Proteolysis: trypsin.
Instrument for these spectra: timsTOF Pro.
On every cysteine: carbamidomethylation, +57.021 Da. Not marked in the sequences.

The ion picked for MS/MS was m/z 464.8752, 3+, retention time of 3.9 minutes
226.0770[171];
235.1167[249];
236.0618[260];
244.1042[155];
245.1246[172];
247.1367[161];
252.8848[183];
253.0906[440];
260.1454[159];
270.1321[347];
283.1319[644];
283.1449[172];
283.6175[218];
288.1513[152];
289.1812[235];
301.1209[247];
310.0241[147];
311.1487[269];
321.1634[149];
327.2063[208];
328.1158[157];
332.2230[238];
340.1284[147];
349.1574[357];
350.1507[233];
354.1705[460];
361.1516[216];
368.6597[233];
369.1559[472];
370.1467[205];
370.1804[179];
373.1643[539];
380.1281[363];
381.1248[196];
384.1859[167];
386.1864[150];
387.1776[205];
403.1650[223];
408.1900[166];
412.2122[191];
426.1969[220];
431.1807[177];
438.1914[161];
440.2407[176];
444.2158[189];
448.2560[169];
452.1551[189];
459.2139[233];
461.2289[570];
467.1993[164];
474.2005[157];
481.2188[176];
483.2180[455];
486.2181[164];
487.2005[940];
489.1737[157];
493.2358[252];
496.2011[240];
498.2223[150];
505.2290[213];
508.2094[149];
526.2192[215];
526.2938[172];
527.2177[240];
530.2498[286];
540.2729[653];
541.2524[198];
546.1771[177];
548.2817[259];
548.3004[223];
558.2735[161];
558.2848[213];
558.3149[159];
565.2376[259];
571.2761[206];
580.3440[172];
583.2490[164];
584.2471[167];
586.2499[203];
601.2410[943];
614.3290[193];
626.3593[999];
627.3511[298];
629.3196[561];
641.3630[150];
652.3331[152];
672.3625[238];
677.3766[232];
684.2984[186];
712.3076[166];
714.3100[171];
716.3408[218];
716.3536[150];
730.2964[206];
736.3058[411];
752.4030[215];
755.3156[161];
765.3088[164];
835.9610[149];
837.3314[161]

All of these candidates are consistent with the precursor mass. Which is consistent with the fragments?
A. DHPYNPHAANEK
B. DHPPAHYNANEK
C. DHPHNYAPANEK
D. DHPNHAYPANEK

C = DHPHNYAPANEK. How many b and y ions match? 4 for A, 3 for B, 7 for C and 5 for D.

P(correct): 99%
Annotation: [(244.1042, "b4^2"), (253.0906, "b2"), (301.1209, "b5^2"), (349.1574, "internal PHN"), (373.1643, "y3-17"), (461.2289, "y4"), (486.2181, "internal HPHN"), (487.2005, "b4"), (540.2729, "y5-18"), (541.2524, "y5-17"), (558.2848, "y5"), (601.2410, "b5"), (629.3196, "y6")]